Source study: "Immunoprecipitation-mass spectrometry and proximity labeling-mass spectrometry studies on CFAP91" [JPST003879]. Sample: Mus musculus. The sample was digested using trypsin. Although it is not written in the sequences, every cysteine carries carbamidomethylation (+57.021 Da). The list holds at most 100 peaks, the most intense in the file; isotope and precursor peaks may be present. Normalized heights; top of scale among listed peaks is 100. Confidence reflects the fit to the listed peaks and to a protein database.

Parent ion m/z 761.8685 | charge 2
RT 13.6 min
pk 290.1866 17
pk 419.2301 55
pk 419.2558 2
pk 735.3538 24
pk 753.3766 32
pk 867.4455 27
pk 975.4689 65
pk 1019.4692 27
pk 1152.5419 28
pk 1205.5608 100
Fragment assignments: 419.23: y5, 975.47: b9, 1205.56: b11
Candidates, best first:
#1 VTDVMLCVGETGGGK	60%
Observed mass: 1521.722 Da